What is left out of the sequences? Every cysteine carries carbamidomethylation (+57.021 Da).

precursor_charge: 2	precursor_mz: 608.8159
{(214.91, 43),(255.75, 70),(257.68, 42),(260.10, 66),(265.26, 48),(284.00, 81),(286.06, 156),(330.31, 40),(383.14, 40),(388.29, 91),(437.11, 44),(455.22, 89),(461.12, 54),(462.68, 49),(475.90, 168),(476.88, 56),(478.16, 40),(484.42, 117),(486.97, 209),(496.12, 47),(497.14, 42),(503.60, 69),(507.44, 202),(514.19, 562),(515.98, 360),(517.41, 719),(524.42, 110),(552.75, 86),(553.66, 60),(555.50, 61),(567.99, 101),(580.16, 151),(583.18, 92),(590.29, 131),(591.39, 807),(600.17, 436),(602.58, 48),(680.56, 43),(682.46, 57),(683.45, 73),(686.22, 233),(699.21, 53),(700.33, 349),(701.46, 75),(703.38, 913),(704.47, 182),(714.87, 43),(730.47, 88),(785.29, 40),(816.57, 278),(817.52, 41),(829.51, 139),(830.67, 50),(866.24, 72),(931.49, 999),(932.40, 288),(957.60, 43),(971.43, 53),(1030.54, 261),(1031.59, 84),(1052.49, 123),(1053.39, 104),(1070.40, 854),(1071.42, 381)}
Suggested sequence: GQ[+0.9840]VDLWEQIK (confidence 0.98)
Chemical formula: C55H85N13O18; Mass error: +3.0 ppm; Matched intensity: 69%; Backbone bonds with an ion: 9 of 9; From protein: Uncharacterized protein (M408DRAFT_326783, A0A0C2XTB9); Location: 305-314; Species: Serendipita vermifera; Order taken from the database: none
Peak annotations: [(260.10, "y2+"), (388.29, "y3+"), (517.41, "y4+"), (703.38, "y5+"), (816.57, "y6+"), (931.49, "y7+"), (1030.54, "y8+"), (515.98, "y8++"), (580.16, "y9++"), (286.06, "b3+"), (514.19, "b5+"), (700.33, "b6+"), (829.51, "b7+"), (957.60, "b8+"), (1070.40, "b9+"), (383.14, "b4-H2O+"), (496.12, "b5-H2O+"), (682.46, "b6-H2O+"), (683.45, "b6-NH3+"), (1052.49, "b9-H2O+"), (600.17, "precursor-H2O++"), (701.46, "b6+ 13C"), (704.47, "y5+ 13C"), (817.52, "y6+ 13C"), (830.67, "b7+ 13C"), (932.40, "y7+ 13C"), (1031.59, "y8+ 13C"), (1053.39, "b9-H2O+ 13C"), (1071.42, "b9+ 13C")]

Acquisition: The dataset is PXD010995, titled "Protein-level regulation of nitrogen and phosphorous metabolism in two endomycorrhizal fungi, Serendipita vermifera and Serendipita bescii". Sample source (organism): Serendipita vermifera MAFF 305830. Sample details: method: 2D LC-MS/MS, LTQ Orbitrap. Enzymatic digestion was performed using trypsin. Fragments were measured at unit resolution, so match them within 0.5 m/z.